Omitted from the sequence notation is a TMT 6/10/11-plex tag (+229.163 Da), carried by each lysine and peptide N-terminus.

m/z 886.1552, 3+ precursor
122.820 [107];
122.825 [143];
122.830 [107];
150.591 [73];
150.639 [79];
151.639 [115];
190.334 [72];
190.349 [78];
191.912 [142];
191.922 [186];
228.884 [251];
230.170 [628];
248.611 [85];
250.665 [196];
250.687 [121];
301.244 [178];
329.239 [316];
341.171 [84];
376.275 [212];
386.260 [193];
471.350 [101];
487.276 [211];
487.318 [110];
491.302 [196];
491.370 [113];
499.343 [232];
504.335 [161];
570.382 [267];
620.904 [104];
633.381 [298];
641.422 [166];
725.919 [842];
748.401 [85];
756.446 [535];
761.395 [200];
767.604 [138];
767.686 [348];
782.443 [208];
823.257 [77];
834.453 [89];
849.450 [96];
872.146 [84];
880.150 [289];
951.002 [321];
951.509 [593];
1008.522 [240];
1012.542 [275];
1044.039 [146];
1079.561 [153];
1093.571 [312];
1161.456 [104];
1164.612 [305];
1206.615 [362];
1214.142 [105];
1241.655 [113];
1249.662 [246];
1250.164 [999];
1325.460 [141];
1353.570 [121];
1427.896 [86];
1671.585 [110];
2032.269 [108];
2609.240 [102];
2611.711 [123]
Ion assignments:
| m/z | ion |
|---|---|
| 376.275 | y(1) +K |
| 504.335 | y(2) +Q |
| 633.381 | y(3) +E |
| 748.401 | y(4) +D |
| 849.450 | y(5) +T |
| 1093.571 | y(7) +PF |
| 725.919 | y(8)^2 +K |
| 951.002 | y(12)^2 |
| 1008.522 | y(13)^2 +N[Deamidated] |
| 1044.039 | y(14)^2 +A |
| 1079.561 | y(15)^2 +A |
| 1164.612 | y(17)^2 +GI |
| 329.239 | b(1) +V |
| 386.260 | b(2) +G |
| 499.343 | b(3) +I |
| 570.382 | b(4) +A |
| 641.422 | b(5) +A |
| 756.446 | b(6) +N[Deamidated] |
| 1206.615 | b(10) |
| 782.443 | b(11)^2 +K |
| 1012.542 | b(15)^2 |
| 301.244 | a(1) |
| 471.350 | a(3) |
| 880.150 | precursor-H2O^3 |
| 230.170 | tag ion |
| 951.509 | y(12)^2 iso1 |
Top candidate: VGIAAN[Deamidated]SFTDKPFTDEQK
Est. probability: 99%
Elemental formula: C111[13C]12H193N24[15N]3O37 | Calculated monoisotopic mass: 2655.4364 Da | Precursor mass error: +2.8 ppm | Protein's organism: Lacticaseibacillus rhamnosus | Precursor neutral mass: 2655.444 Da | Residues the ladder does not order: S7-D10, P12-F13

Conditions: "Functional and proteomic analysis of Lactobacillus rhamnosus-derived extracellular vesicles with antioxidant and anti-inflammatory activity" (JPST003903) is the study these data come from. The sample was taken from Lacticaseibacillus rhamnosus. The sample: strain: BS-Pro-8 (KCTC 15876BP); material: bacterial vesicles (extracellular vesicles and cell-derived vesicles, pooled); method: TMT 6-plex, nano-LC C18, Orbitrap Exploris 480; tmt channels: extracellular vesicles and cell-derived vesicles. Cleavage enzyme: trypsin. MS/MS fragmentation: HCD.